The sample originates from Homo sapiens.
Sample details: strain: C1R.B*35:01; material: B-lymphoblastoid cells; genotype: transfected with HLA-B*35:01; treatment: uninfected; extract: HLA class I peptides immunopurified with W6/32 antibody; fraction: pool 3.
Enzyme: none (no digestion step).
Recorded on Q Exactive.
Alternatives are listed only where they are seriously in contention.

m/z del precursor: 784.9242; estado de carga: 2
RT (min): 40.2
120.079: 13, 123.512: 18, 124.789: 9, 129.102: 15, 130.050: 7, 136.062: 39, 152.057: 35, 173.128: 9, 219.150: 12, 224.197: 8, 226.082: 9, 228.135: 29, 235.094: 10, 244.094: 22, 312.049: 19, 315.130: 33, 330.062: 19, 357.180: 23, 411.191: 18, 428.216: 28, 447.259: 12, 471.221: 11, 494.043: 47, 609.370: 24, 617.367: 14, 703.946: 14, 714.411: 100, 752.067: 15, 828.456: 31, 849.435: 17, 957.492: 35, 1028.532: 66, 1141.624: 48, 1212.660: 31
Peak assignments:
714.411 → y7
1028.532 → y10
1141.624 → y11
957.492 → y9
315.130 → int. NEA
1212.660 → y12
828.456 → y8
228.135 → b2
428.216 → b4
609.370 → int. PGLVNK
357.180 → b3
244.094 → int. NE
411.191 → b4-NH3
617.367 → y6
447.259 → y4
226.082 → int. NE-H2O
Suggested sequence: INEALAENPGLVNKS (prob. 99%)
Modified residues: none; Formula: C67H113N19O24; Calculated monoisotopic mass: 1567.8206 Da; Error: +8.4 ppm; Intensity explained: 63%; Bonds covered: 9 of 14; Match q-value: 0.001; Protein: Glycine cleavage system H protein, mitochondrial (GCSH, P23434); Position in protein: 123-137; Residues whose order the peaks leave open: I1-N2, G10-L11, V12-S15